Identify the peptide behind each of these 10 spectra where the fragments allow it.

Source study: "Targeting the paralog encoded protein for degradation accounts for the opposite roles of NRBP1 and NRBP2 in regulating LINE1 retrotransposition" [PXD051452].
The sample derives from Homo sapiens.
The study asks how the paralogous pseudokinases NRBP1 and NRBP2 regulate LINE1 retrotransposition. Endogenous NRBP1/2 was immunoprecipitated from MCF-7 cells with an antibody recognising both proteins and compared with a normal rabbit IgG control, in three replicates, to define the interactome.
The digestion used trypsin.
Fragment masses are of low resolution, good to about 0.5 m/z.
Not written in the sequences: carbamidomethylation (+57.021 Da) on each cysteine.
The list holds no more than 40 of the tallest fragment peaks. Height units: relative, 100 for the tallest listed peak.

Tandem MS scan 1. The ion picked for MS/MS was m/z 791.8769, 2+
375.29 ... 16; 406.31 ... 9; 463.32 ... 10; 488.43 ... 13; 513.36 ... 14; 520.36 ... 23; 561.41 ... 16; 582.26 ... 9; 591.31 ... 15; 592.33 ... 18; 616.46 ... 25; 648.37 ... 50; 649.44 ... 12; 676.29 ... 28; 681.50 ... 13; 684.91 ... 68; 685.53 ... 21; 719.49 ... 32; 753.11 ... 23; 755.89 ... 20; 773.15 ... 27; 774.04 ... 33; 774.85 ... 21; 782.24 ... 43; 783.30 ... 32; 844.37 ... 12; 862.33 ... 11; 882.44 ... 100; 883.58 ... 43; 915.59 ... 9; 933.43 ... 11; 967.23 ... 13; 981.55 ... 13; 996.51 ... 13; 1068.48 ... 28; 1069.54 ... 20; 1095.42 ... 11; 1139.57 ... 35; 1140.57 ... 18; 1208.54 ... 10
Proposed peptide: VDNDE[+14.0157]NEHQLSLR, probability 0.90
Error: +0.6 ppm; Backbone bonds with an ion: 8 of 12
Peak annotations:
375.29 ... 16 y3; 406.31 ... 9 unassigned; 463.32 ... 10 unassigned; 488.43 ... 13 y4; 513.36 ... 14 unassigned; 520.36 ... 23 unassigned; 561.41 ... 16 unassigned; 582.26 ... 9 unassigned; 591.31 ... 15 unassigned; 592.33 ... 18 unassigned; 616.46 ... 25 y5; 648.37 ... 50 b11++; 649.44 ... 12 unassigned; 676.29 ... 28 unassigned; 681.50 ... 13 unassigned; 684.91 ... 68 y11++; 685.53 ... 21 unassigned; 719.49 ... 32 unassigned; 753.11 ... 23 unassigned; 755.89 ... 20 unassigned; 773.15 ... 27 unassigned; 774.04 ... 33 unassigned; 774.85 ... 21 unassigned; 782.24 ... 43 unassigned; 783.30 ... 32 unassigned; 844.37 ... 12 unassigned; 862.33 ... 11 unassigned; 882.44 ... 100 y7; 883.58 ... 43 y7 isotope; 915.59 ... 9 unassigned; 933.43 ... 11 unassigned; 967.23 ... 13 b8; 981.55 ... 13 unassigned; 996.51 ... 13 y8; 1068.48 ... 28 unassigned; 1069.54 ... 20 unassigned; 1095.42 ... 11 b9; 1139.57 ... 35 y9; 1140.57 ... 18 y9 isotope; 1208.54 ... 10 b10

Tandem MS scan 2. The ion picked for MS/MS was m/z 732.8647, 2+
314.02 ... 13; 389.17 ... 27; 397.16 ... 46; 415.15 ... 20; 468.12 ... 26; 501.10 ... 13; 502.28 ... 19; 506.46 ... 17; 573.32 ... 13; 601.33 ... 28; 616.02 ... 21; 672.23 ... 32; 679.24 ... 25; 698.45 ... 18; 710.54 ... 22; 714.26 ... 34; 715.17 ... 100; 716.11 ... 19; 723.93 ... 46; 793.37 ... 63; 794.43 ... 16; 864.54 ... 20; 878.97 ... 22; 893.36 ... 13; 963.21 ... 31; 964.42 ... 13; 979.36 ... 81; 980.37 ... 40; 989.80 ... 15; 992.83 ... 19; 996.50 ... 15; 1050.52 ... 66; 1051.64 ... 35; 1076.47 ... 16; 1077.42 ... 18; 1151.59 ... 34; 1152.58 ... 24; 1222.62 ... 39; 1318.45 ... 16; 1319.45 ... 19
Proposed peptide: [+26.0157]-ESATADAGYAILEK, probability 0.75
Peak annotations:
314.02 ... 13 b3; 389.17 ... 27 y3; 397.16 ... 46 b4-H2O or y7++; 415.15 ... 20 b4; 468.12 ... 26 b5-H2O; 501.10 ... 13 unassigned; 502.28 ... 19 y4; 506.46 ... 17 unassigned; 573.32 ... 13 y5; 601.33 ... 28 b6; 616.02 ... 21 unassigned; 672.23 ... 32 b7; 679.24 ... 25 unassigned; 698.45 ... 18 unassigned; 710.54 ... 22 unassigned; 714.26 ... 34 unassigned; 715.17 ... 100 unassigned; 716.11 ... 19 unassigned; 723.93 ... 46 precursor-H2O++; 793.37 ... 63 y7; 794.43 ... 16 y7 isotope; 864.54 ... 20 y8; 878.97 ... 22 unassigned; 893.36 ... 13 unassigned; 963.21 ... 31 unassigned; 964.42 ... 13 unassigned; 979.36 ... 81 y9; 980.37 ... 40 y9 isotope; 989.80 ... 15 unassigned; 992.83 ... 19 unassigned; 996.50 ... 15 unassigned; 1050.52 ... 66 y10; 1051.64 ... 35 y10 isotope; 1076.47 ... 16 b11; 1077.42 ... 18 unassigned; 1151.59 ... 34 y11; 1152.58 ... 24 y11 isotope; 1222.62 ... 39 y12; 1318.45 ... 16 b13; 1319.45 ... 19 unassigned

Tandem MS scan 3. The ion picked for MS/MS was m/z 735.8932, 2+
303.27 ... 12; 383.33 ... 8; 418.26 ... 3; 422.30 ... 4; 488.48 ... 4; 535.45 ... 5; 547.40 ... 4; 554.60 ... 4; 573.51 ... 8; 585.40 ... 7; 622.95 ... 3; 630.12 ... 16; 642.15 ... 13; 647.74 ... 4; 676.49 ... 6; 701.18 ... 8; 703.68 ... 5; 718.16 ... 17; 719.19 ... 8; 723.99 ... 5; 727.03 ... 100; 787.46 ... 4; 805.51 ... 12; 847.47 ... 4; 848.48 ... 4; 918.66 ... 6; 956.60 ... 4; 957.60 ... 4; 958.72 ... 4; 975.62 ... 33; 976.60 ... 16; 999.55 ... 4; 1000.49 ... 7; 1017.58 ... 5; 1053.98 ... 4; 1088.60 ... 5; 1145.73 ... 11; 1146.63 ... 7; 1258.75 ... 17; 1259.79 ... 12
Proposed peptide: [+42.0106]-AVIGIGIEEEDRK, probability 0.85
Error: -0.5 ppm; Backbone bonds with an ion: 10 of 12
Peak annotations:
303.27 ... 12 y2; 383.33 ... 8 b4; 418.26 ... 3 y3; 422.30 ... 4 unassigned; 488.48 ... 4 y8++; 535.45 ... 5 b6-H2O; 547.40 ... 4 y4; 554.60 ... 4 unassigned; 573.51 ... 8 y10++; 585.40 ... 7 unassigned; 622.95 ... 3 unassigned; 630.12 ... 16 y11++; 642.15 ... 13 unassigned; 647.74 ... 4 unassigned; 676.49 ... 6 y5; 701.18 ... 8 unassigned; 703.68 ... 5 unassigned; 718.16 ... 17 unassigned; 719.19 ... 8 unassigned; 723.99 ... 5 unassigned; 727.03 ... 100 precursor-H2O++; 787.46 ... 4 y6-H2O; 805.51 ... 12 y6; 847.47 ... 4 unassigned; 848.48 ... 4 unassigned; 918.66 ... 6 y7; 956.60 ... 4 unassigned; 957.60 ... 4 y8-H2O; 958.72 ... 4 unassigned; 975.62 ... 33 y8; 976.60 ... 16 y8 isotope; 999.55 ... 4 unassigned; 1000.49 ... 7 unassigned; 1017.58 ... 5 unassigned; 1053.98 ... 4 unassigned; 1088.60 ... 5 y9; 1145.73 ... 11 y10; 1146.63 ... 7 y10 isotope; 1258.75 ... 17 y11; 1259.79 ... 12 y11 isotope

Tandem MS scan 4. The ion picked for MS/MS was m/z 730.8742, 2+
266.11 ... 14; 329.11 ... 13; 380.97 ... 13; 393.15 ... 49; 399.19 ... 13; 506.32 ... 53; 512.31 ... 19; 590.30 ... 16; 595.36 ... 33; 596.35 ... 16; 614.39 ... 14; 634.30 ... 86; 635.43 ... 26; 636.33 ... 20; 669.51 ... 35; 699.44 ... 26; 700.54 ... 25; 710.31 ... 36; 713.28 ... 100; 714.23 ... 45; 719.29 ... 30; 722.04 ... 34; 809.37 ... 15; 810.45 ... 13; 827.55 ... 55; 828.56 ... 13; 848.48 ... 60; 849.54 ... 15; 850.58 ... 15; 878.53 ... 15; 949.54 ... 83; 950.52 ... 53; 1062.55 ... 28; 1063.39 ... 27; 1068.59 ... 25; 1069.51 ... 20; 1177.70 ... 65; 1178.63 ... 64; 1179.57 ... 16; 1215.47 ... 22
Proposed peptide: [+42.0106]-LQDLTDVQIM[+15.9949]AR, probability 0.85
Error: -0.2 ppm; Backbone bonds with an ion: 8 of 11
Peak annotations:
266.11 ... 14 b2-H2O; 329.11 ... 13 unassigned; 380.97 ... 13 unassigned; 393.15 ... 49 y3; 399.19 ... 13 b3; 506.32 ... 53 y4; 512.31 ... 19 b4; 590.30 ... 16 unassigned; 595.36 ... 33 b5-H2O; 596.35 ... 16 unassigned; 614.39 ... 14 unassigned; 634.30 ... 86 y5; 635.43 ... 26 y5 isotope; 636.33 ... 20 unassigned; 669.51 ... 35 unassigned; 699.44 ... 26 unassigned; 700.54 ... 25 unassigned; 710.31 ... 36 b6-H2O; 713.28 ... 100 unassigned; 714.23 ... 45 unassigned; 719.29 ... 30 unassigned; 722.04 ... 34 precursor-H2O++; 809.37 ... 15 b7-H2O; 810.45 ... 13 unassigned; 827.55 ... 55 b7; 828.56 ... 13 b7 isotope; 848.48 ... 60 y7; 849.54 ... 15 y7 isotope; 850.58 ... 15 unassigned; 878.53 ... 15 unassigned; 949.54 ... 83 y8; 950.52 ... 53 y8 isotope; 1062.55 ... 28 y9; 1063.39 ... 27 unassigned; 1068.59 ... 25 b9; 1069.51 ... 20 b9 isotope; 1177.70 ... 65 y10; 1178.63 ... 64 unassigned; 1179.57 ... 16 unassigned; 1215.47 ... 22 b10

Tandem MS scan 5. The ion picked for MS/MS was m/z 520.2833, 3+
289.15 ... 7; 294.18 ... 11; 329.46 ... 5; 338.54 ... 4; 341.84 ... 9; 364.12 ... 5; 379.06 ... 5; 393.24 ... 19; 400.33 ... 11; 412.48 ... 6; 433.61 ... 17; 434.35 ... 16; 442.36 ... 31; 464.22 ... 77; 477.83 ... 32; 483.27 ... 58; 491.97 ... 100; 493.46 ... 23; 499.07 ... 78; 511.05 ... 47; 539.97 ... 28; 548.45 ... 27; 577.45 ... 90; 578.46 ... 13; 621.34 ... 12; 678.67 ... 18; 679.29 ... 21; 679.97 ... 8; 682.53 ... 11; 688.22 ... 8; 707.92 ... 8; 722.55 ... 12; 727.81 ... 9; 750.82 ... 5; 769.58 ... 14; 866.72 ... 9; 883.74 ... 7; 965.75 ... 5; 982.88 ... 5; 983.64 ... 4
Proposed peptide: [+26.0157]-KREELSNVLAAM[+15.9949]R, probability 0.65
Peak annotations:
289.15 ... 7 unassigned; 294.18 ... 11 unassigned; 329.46 ... 5 unassigned; 338.54 ... 4 unassigned; 341.84 ... 9 b5++; 364.12 ... 5 unassigned; 379.06 ... 5 unassigned; 393.24 ... 19 y3; 400.33 ... 11 unassigned; 412.48 ... 6 a3; 433.61 ... 17 b7-H2O++; 434.35 ... 16 unassigned; 442.36 ... 31 b7++; 464.22 ... 77 y4; 477.83 ... 32 unassigned; 483.27 ... 58 unassigned; 491.97 ... 100 b8++; 493.46 ... 23 unassigned; 499.07 ... 78 unassigned; 511.05 ... 47 unassigned; 539.97 ... 28 unassigned; 548.45 ... 27 b9++; 577.45 ... 90 y5; 578.46 ... 13 y5 isotope; 621.34 ... 12 unassigned; 678.67 ... 18 unassigned; 679.29 ... 21 unassigned; 679.97 ... 8 unassigned; 682.53 ... 11 b5; 688.22 ... 8 unassigned; 707.92 ... 8 unassigned; 722.55 ... 12 unassigned; 727.81 ... 9 unassigned; 750.82 ... 5 unassigned; 769.58 ... 14 b6; 866.72 ... 9 unassigned; 883.74 ... 7 b7; 965.75 ... 5 b8-NH3; 982.88 ... 5 b8; 983.64 ... 4 unassigned

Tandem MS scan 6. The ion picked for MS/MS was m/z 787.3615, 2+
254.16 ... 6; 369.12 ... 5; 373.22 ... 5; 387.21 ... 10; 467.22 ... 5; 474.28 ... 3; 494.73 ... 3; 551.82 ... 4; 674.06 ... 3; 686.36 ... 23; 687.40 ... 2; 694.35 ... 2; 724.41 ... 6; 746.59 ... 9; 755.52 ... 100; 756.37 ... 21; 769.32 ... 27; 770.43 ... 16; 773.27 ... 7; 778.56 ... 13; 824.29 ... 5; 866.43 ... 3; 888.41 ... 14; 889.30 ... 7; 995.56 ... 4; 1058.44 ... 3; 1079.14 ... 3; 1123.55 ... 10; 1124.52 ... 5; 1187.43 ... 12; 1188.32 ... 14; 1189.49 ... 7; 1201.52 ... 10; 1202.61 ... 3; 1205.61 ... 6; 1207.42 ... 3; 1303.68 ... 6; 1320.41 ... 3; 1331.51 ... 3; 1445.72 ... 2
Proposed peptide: not identified

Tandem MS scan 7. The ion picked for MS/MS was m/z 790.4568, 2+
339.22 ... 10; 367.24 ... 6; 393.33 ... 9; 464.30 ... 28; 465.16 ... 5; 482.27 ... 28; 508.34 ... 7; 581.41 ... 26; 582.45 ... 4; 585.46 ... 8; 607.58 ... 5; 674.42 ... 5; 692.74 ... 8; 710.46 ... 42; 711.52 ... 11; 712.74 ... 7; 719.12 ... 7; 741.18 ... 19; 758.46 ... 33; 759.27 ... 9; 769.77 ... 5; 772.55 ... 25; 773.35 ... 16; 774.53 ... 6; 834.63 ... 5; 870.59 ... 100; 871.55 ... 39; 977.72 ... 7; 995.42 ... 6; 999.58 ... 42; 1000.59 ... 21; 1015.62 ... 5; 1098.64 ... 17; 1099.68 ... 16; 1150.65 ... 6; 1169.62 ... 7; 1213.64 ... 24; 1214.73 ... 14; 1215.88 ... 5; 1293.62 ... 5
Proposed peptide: [+26.0157]-GIITAVEPSTPTVLR, probability 0.80
Peak annotations:
339.22 ... 10 unassigned; 367.24 ... 6 unassigned; 393.33 ... 9 b4-H2O; 464.30 ... 28 b5-H2O; 465.16 ... 5 b5-H2O isotope; 482.27 ... 28 b5; 508.34 ... 7 unassigned; 581.41 ... 26 b6; 582.45 ... 4 b6 isotope; 585.46 ... 8 y5; 607.58 ... 5 unassigned; 674.42 ... 5 unassigned; 692.74 ... 8 y13++; 710.46 ... 42 b7; 711.52 ... 11 b7 isotope; 712.74 ... 7 unassigned; 719.12 ... 7 unassigned; 741.18 ... 19 unassigned; 758.46 ... 33 unassigned; 759.27 ... 9 unassigned; 769.77 ... 5 unassigned; 772.55 ... 25 unassigned; 773.35 ... 16 unassigned; 774.53 ... 6 unassigned; 834.63 ... 5 unassigned; 870.59 ... 100 y8; 871.55 ... 39 y8 isotope; 977.72 ... 7 unassigned; 995.42 ... 6 unassigned; 999.58 ... 42 y9; 1000.59 ... 21 y9 isotope; 1015.62 ... 5 unassigned; 1098.64 ... 17 y10; 1099.68 ... 16 unassigned; 1150.65 ... 6 unassigned; 1169.62 ... 7 y11; 1213.64 ... 24 unassigned; 1214.73 ... 14 unassigned; 1215.88 ... 5 unassigned; 1293.62 ... 5 unassigned

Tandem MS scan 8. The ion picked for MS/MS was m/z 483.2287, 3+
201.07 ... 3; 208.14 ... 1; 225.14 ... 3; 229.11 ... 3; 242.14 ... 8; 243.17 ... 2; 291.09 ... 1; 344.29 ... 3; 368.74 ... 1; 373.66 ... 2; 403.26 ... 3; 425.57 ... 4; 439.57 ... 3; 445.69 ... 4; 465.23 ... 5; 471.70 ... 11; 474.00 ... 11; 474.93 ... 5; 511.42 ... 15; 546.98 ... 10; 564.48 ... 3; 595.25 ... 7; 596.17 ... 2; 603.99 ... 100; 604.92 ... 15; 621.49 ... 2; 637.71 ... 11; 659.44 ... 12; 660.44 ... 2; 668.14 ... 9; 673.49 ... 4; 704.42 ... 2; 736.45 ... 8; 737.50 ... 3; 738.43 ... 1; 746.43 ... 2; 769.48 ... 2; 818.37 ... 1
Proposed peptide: LQNAFW[+31.9898]EHGASR, probability 0.30
Peak annotations:
201.07 ... 3 unassigned; 208.14 ... 1 unassigned; 225.14 ... 3 b2-NH3; 229.11 ... 3 unassigned; 242.14 ... 8 b2; 243.17 ... 2 unassigned; 291.09 ... 1 unassigned; 344.29 ... 3 unassigned; 368.74 ... 1 unassigned; 373.66 ... 2 unassigned; 403.26 ... 3 unassigned; 425.57 ... 4 unassigned; 439.57 ... 3 unassigned; 445.69 ... 4 y11+++; 465.23 ... 5 unassigned; 471.70 ... 11 unassigned; 474.00 ... 11 unassigned; 474.93 ... 5 unassigned; 511.42 ... 15 y8++; 546.98 ... 10 y9++; 564.48 ... 3 unassigned; 595.25 ... 7 unassigned; 596.17 ... 2 unassigned; 603.99 ... 100 y10++; 604.92 ... 15 unassigned; 621.49 ... 2 unassigned; 637.71 ... 11 b11++; 659.44 ... 12 unassigned; 660.44 ... 2 unassigned; 668.14 ... 9 y11++; 673.49 ... 4 unassigned; 704.42 ... 2 unassigned; 736.45 ... 8 unassigned; 737.50 ... 3 unassigned; 738.43 ... 1 unassigned; 746.43 ... 2 unassigned; 769.48 ... 2 unassigned; 818.37 ... 1 unassigned

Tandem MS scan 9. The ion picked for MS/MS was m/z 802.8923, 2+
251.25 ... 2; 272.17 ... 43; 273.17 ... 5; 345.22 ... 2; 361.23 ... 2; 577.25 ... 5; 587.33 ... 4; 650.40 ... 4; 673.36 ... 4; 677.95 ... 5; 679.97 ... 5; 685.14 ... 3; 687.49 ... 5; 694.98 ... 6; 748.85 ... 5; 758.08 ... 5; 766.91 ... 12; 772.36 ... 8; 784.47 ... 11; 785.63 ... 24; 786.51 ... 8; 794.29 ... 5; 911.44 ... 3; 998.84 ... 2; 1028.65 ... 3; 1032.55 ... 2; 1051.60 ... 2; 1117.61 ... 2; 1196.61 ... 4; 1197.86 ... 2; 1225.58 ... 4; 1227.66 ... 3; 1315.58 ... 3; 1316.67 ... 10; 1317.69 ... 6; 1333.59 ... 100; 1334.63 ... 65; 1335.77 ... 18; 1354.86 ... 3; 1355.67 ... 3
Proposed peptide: HLQTGE[+14.0157]NHTSVDPR, probability 0.40
Peak annotations:
251.25 ... 2 b2; 272.17 ... 43 y2; 273.17 ... 5 unassigned; 345.22 ... 2 unassigned; 361.23 ... 2 b3-H2O; 577.25 ... 5 unassigned; 587.33 ... 4 unassigned; 650.40 ... 4 unassigned; 673.36 ... 4 unassigned; 677.95 ... 5 y12++; 679.97 ... 5 unassigned; 685.14 ... 3 unassigned; 687.49 ... 5 unassigned; 694.98 ... 6 unassigned; 748.85 ... 5 unassigned; 758.08 ... 5 unassigned; 766.91 ... 12 unassigned; 772.36 ... 8 unassigned; 784.47 ... 11 unassigned; 785.63 ... 24 unassigned; 786.51 ... 8 unassigned; 794.29 ... 5 unassigned; 911.44 ... 3 unassigned; 998.84 ... 2 unassigned; 1028.65 ... 3 unassigned; 1032.55 ... 2 b9; 1051.60 ... 2 unassigned; 1117.61 ... 2 unassigned; 1196.61 ... 4 unassigned; 1197.86 ... 2 unassigned; 1225.58 ... 4 unassigned; 1227.66 ... 3 unassigned; 1315.58 ... 3 b12-H2O; 1316.67 ... 10 b12-NH3; 1317.69 ... 6 b12-NH3 isotope; 1333.59 ... 100 b12; 1334.63 ... 65 b12 isotope; 1335.77 ... 18 unassigned; 1354.86 ... 3 unassigned; 1355.67 ... 3 unassigned

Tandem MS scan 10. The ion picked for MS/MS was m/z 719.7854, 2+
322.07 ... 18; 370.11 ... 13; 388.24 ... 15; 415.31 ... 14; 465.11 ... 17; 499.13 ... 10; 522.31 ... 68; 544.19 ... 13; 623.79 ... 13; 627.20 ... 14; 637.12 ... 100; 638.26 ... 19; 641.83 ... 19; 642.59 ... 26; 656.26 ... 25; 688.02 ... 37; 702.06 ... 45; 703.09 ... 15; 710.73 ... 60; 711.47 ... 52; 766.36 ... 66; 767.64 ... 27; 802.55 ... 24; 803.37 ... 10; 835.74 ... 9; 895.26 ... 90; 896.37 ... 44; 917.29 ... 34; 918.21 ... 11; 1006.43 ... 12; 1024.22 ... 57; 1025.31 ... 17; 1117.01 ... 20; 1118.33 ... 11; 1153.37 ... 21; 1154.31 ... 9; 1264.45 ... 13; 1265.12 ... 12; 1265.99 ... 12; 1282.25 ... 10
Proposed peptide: GVEEEEEDGE[+14.0157]M[+15.9949]R, probability 0.90
Error: -0.2 ppm; Backbone bonds with an ion: 10 of 11
Peak annotations:
322.07 ... 18 y2; 370.11 ... 13 unassigned; 388.24 ... 15 unassigned; 415.31 ... 14 b4; 465.11 ... 17 y3; 499.13 ... 10 unassigned; 522.31 ... 68 y4; 544.19 ... 13 b5; 623.79 ... 13 unassigned; 627.20 ... 14 unassigned; 637.12 ... 100 y5; 638.26 ... 19 y5 isotope; 641.83 ... 19 y10++; 642.59 ... 26 unassigned; 656.26 ... 25 unassigned; 688.02 ... 37 unassigned; 702.06 ... 45 unassigned; 703.09 ... 15 unassigned; 710.73 ... 60 precursor-H2O++; 711.47 ... 52 unassigned; 766.36 ... 66 y6; 767.64 ... 27 unassigned; 802.55 ... 24 unassigned; 803.37 ... 10 unassigned; 835.74 ... 9 unassigned; 895.26 ... 90 y7; 896.37 ... 44 y7 isotope; 917.29 ... 34 b8; 918.21 ... 11 b8 isotope; 1006.43 ... 12 unassigned; 1024.22 ... 57 y8; 1025.31 ... 17 y8 isotope; 1117.01 ... 20 unassigned; 1118.33 ... 11 unassigned; 1153.37 ... 21 y9; 1154.31 ... 9 y9 isotope; 1264.45 ... 13 b11; 1265.12 ... 12 unassigned; 1265.99 ... 12 unassigned; 1282.25 ... 10 y10